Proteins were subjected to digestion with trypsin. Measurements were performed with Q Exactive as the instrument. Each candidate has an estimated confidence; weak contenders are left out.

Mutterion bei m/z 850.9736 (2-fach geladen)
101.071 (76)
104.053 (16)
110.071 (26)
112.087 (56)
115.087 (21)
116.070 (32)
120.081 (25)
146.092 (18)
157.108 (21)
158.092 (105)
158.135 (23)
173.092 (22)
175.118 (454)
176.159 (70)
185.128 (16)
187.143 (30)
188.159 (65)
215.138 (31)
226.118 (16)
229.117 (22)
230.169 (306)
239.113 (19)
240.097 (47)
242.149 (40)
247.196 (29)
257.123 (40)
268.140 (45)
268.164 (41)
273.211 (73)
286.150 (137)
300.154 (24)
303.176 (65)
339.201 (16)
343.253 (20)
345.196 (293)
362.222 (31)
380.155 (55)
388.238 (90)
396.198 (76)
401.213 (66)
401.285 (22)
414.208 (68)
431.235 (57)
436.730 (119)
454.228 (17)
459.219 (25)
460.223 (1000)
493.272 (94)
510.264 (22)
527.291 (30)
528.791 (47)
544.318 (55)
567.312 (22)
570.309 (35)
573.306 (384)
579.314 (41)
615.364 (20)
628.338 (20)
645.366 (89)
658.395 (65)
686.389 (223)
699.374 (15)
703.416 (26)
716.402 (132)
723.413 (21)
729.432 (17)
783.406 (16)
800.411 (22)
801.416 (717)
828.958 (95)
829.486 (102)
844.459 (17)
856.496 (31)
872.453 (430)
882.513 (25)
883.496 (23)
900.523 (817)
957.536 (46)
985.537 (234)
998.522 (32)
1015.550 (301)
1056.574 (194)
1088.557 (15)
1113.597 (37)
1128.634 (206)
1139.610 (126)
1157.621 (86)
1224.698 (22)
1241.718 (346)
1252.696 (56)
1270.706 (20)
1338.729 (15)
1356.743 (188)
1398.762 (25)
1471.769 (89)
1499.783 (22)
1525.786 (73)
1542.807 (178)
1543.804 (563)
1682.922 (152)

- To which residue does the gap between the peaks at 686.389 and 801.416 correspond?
  Taking the difference yields 115.027, in agreement with aspartate (D), residue mass 115.027.

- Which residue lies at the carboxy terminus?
  R, arginine.

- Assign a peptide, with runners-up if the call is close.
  {"[TMT6plex]-DDLIDALATLQQR": 0.99}

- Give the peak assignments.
  y1 at 175.118, y2 at 303.176, y3 at 431.235, y4 at 544.318, y5 at 645.366, y6 at 716.402, y7 at 829.486, y8 at 900.523, y9 at 1015.550, y10 at 1128.634, y11 at 1241.718, y12 at 1356.743, b1 at 345.196, b2 at 460.223, b3 at 573.306, b4 at 686.389, b5 at 801.416, b6 at 872.453, b7 at 985.537, b8 at 1056.574, b9 at 1157.621, b10 at 1270.706, b11 at 1398.762, y1-H2O at 157.108, y1-NH3 at 158.092, y2-NH3 at 286.150, y3-NH3 at 414.208, y4-NH3 at 527.291, y5-NH3 at 628.338, y6-NH3 at 699.374, y8-H2O at 882.513, y8-NH3 at 883.496, y9-NH3 at 998.522, y11-NH3 at 1224.698, y12-H2O at 1338.729, b5-H2O at 783.406, b9-H2O at 1139.610, b10-H2O at 1252.696, a4 at 658.395, a6 at 844.459, a7 at 957.536, int(AT) at 173.092, int(AL) at 185.128, int(TL-CO) at 187.143, int(TL) at 215.138, int(DL) at 229.117, int(LQ) at 242.149, int(QQ) at 257.123, int(IDA) at 300.154, immonium Q at 101.071, immonium R-NH3 at 112.087, intact tag at 230.169

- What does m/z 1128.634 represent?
  m/z 1128.634 = y10; the last 10 residues (IDALATLQQR), charge 1+.